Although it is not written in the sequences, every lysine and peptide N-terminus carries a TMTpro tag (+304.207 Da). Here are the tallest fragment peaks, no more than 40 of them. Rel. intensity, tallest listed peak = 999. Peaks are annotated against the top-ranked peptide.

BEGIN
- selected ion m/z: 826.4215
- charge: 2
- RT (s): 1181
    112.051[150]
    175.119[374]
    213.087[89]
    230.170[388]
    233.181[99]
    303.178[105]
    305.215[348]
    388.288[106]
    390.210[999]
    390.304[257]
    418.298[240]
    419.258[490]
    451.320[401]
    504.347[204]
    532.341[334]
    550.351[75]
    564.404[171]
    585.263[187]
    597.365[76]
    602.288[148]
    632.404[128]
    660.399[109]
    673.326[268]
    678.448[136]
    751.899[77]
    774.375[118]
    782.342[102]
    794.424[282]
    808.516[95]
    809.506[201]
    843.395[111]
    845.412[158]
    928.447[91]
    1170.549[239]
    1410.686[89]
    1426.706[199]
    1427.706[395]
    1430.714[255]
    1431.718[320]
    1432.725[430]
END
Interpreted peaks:
m/z 175.119: y1
m/z 213.087: int PD
m/z 303.178: y2
m/z 305.215: intact tag
m/z 390.210: y3
m/z 390.304: a1
m/z 418.298: b1
m/z 504.347: a2
m/z 532.341: b2
m/z 585.263: y5-NH3
m/z 602.288: y5
m/z 632.404: a3
m/z 660.399: b3
m/z 673.326: y6
m/z 774.375: y7
m/z 794.424: precursor-CH4SO^2
m/z 845.412: y8
m/z 928.447: y9-CH4SO
m/z 1170.549: y11-CH4SO
ID: INQM(ox)ATAPDSQR 0.99
Precursor error: -2.2 ppm
Cleavages seen: 10 of 11
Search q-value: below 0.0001
Protein: Structural maintenance of chromosomes protein 3 (SMC3, Q9UQE7)
Position in protein: 144-155

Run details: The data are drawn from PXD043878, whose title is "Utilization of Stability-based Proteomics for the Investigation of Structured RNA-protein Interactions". Species of origin: Homo sapiens. Sample details: strain: LNCaP; material: nuclear lysate. Proteins were subjected to digestion with trypsin. Instrument = Orbitrap Exploris 480; fragmentation = HCD.